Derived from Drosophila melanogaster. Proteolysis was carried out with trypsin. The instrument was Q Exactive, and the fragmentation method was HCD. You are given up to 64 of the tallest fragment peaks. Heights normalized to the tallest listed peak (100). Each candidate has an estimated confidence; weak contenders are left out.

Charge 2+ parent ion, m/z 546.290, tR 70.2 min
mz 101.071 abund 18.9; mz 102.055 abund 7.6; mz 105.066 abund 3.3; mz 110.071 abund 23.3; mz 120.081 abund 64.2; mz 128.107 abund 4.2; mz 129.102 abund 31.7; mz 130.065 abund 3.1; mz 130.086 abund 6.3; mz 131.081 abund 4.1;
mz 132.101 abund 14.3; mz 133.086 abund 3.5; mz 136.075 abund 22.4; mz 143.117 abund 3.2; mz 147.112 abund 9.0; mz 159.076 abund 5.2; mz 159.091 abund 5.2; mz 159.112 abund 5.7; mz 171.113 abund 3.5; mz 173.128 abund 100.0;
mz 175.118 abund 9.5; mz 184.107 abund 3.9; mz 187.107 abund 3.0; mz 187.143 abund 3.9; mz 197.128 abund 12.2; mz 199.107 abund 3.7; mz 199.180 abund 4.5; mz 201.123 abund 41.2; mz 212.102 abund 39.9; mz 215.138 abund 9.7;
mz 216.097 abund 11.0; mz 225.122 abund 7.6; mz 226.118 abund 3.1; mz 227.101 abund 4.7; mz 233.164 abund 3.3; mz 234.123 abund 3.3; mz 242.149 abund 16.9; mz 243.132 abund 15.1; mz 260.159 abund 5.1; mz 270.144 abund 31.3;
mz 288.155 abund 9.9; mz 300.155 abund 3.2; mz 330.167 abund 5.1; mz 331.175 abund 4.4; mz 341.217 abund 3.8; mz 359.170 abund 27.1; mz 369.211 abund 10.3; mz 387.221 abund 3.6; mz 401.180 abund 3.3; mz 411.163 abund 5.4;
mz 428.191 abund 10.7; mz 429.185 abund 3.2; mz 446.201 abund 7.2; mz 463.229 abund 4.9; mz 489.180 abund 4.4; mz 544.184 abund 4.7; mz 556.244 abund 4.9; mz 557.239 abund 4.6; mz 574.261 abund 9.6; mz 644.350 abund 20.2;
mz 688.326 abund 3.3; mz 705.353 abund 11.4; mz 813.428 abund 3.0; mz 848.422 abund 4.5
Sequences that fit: {"TVSVPNFSQI": "99%"}
Modifications: none; Formula: C49H78N12O16; Calculated mass: 1090.5659 Da; Protein: Kinesin heavy chain 73, isoform E (Khc-73, A0A0B4KFR5); Residues: 1358-1367; Organism: Drosophila melanogaster; Neutral mass: 1090.565 Da; Cleavage: one end was not made by the enzyme
Marked peaks:
mz 101.071 abund 18.9 (Q immonium); mz 102.055 abund 7.6 (?); mz 105.066 abund 3.3 (?); mz 110.071 abund 23.3 (?); mz 120.081 abund 64.2 (F immonium); mz 128.107 abund 4.2 (?); mz 129.102 abund 31.7 (?); mz 130.065 abund 3.1 (?); mz 130.086 abund 6.3 (?); mz 131.081 abund 4.1 (?);
mz 132.101 abund 14.3 (y1); mz 133.086 abund 3.5 (?); mz 136.075 abund 22.4 (?); mz 143.117 abund 3.2 (?); mz 147.112 abund 9.0 (?); mz 159.076 abund 5.2 (?); mz 159.091 abund 5.2 (?); mz 159.112 abund 5.7 (VS-CO internal); mz 171.113 abund 3.5 (?); mz 173.128 abund 100.0 (a2);
mz 175.118 abund 9.5 (?); mz 184.107 abund 3.9 (PN-CO internal); mz 187.107 abund 3.0 (VS internal); mz 187.143 abund 3.9 (?); mz 197.128 abund 12.2 (VP internal); mz 199.107 abund 3.7 (?); mz 199.180 abund 4.5 (?); mz 201.123 abund 41.2 (b2); mz 212.102 abund 39.9 (PN internal); mz 215.138 abund 9.7 (?);
mz 216.097 abund 11.0 (SQ internal); mz 225.122 abund 7.6 (?); mz 226.118 abund 3.1 (?); mz 227.101 abund 4.7 (?); mz 233.164 abund 3.3 (?); mz 234.123 abund 3.3 (?); mz 242.149 abund 16.9 (y2-H2O); mz 243.132 abund 15.1 (y2-NH3); mz 260.159 abund 5.1 (y2); mz 270.144 abund 31.3 (b3-H2O);
mz 288.155 abund 9.9 (b3); mz 300.155 abund 3.2 (?); mz 330.167 abund 5.1 (y3-NH3); mz 331.175 abund 4.4 (?); mz 341.217 abund 3.8 (?); mz 359.170 abund 27.1 (PNF internal); mz 369.211 abund 10.3 (b4-H2O); mz 387.221 abund 3.6 (b4); mz 401.180 abund 3.3 (?); mz 411.163 abund 5.4 (?);
mz 428.191 abund 10.7 (?); mz 429.185 abund 3.2 (?); mz 446.201 abund 7.2 (PNFS internal); mz 463.229 abund 4.9 (?); mz 489.180 abund 4.4 (?); mz 544.184 abund 4.7 (?); mz 556.244 abund 4.9 (?); mz 557.239 abund 4.6 (?); mz 574.261 abund 9.6 (PNFSQ internal); mz 644.350 abund 20.2 (?);
mz 688.326 abund 3.3 (y6-NH3); mz 705.353 abund 11.4 (y6); mz 813.428 abund 3.0 (?); mz 848.422 abund 4.5 (?)